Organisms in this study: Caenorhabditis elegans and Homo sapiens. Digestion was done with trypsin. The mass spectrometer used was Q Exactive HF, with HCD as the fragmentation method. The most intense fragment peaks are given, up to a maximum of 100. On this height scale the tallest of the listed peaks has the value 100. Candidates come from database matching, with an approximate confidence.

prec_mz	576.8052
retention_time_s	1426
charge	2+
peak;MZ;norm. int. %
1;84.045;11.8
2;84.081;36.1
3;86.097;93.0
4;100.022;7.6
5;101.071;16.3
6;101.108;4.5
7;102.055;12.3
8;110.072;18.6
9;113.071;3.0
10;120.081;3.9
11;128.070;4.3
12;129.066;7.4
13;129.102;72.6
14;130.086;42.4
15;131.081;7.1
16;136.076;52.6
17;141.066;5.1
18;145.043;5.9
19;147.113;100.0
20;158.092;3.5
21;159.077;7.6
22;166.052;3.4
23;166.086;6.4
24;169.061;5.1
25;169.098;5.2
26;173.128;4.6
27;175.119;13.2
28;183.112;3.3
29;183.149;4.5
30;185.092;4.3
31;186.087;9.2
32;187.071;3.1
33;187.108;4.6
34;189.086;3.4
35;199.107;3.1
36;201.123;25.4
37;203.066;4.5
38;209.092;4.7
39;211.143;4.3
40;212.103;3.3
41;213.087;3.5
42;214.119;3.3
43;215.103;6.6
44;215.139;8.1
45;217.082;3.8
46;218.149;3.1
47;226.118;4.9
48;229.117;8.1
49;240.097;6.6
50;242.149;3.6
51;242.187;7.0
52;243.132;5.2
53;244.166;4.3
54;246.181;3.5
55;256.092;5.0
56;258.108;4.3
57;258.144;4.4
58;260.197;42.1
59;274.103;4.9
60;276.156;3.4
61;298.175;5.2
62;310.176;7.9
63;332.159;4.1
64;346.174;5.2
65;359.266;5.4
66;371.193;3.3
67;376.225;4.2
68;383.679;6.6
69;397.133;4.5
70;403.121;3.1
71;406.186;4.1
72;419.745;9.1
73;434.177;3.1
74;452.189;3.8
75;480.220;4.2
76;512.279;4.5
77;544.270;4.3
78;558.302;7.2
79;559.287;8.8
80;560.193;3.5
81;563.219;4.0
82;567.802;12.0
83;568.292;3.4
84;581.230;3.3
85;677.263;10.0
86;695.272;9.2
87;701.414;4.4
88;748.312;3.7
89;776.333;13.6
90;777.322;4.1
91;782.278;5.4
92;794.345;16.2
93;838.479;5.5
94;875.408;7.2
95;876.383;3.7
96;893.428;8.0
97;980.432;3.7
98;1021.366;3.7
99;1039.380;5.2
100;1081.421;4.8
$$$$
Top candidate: EGQHENVVLK
Assignment confidence: confident, 99%
Modifications: none; Molecular formula: C49H81N15O17; Theoretical neutral mass: 1151.5935 Da; Matched intensity: 62%; Bond coverage: 9 of 9; Protein: Nicotinic receptor-associated protein 4 (nra-4, H2KYE0); Residues: 864-873; Neutral mass: 1151.596 Da; Residues whose order the peaks leave open: none
Peak annotations:
m/z 84.05: imm. E-H2O
m/z 84.08: imm. K-NH3
m/z 86.10: imm. L/I
m/z 101.07: imm. Q
m/z 101.11: imm. K
m/z 102.06: a1
m/z 110.07: imm. H
m/z 129.10: y1-H2O
m/z 130.09: y1-NH3
m/z 147.11: y1
m/z 158.09: internal GQ-CO
m/z 159.08: a2
m/z 169.06: b2-H2O
m/z 186.09: internal GQ
m/z 187.07: b2
m/z 214.12: internal NV
m/z 242.19: y2-H2O
m/z 260.20: y2
m/z 359.27: y3
m/z 419.75: y7++
m/z 434.18: b4-H2O
m/z 452.19: b4
m/z 480.22: internal HENV
m/z 512.28: y9++
m/z 563.22: b5-H2O
m/z 567.80: parent-H2O++
m/z 568.29: parent-NH3++
m/z 581.23: b5
m/z 677.26: b6-H2O
m/z 695.27: b6
m/z 701.41: y6
m/z 776.33: b7-H2O
m/z 777.32: b7-NH3
m/z 794.35: b7
m/z 838.48: y7
m/z 875.41: b8-H2O
m/z 876.38: b8-NH3
m/z 893.43: b8